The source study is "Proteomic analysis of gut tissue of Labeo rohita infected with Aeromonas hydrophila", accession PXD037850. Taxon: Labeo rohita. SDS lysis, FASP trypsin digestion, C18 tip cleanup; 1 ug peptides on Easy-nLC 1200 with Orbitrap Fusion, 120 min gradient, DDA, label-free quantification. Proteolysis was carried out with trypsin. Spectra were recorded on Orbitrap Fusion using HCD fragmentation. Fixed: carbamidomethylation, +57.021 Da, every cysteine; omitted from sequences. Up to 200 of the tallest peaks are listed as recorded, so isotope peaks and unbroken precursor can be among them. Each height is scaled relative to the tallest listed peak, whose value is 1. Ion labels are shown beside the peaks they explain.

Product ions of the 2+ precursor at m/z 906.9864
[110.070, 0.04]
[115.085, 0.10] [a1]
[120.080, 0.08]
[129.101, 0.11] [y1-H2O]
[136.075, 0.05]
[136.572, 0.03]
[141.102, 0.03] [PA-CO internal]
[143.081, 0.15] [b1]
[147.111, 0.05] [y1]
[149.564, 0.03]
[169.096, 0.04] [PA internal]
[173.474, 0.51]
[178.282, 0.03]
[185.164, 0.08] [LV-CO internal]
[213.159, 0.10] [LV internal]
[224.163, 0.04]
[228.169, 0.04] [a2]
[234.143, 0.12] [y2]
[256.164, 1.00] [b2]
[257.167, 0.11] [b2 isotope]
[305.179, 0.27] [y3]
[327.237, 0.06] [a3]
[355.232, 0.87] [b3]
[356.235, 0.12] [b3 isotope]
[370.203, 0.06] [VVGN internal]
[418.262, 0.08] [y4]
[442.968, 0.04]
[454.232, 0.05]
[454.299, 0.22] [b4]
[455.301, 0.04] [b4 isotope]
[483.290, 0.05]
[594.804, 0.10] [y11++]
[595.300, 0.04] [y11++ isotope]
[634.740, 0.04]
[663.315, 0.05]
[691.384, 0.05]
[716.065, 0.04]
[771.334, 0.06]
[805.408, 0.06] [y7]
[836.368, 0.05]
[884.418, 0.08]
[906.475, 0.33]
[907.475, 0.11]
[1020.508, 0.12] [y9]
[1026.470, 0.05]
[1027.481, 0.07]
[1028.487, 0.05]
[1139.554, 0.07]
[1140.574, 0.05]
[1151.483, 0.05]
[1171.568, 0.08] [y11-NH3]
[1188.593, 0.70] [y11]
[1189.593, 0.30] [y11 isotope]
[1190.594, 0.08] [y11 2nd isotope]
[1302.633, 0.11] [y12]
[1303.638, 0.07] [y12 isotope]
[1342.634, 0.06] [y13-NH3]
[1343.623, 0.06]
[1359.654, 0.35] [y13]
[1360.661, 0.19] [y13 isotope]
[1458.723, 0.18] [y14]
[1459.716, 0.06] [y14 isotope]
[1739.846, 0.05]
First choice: [+43.0058]-VLVVGNPANTNCLIASK
Match confidence: 85%
Other candidates: none of these - 15%
Elemental formula: C77H133N23O25S | Mass error: +1.0 ppm | Intensity explained: 73% | Bond coverage: 12 of 16 | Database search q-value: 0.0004 | Protein: Malate dehydrogenase (ROHU_011259, A0A498LUN9) | Position in protein: 126-142 | Protein's organism: Labeo rohita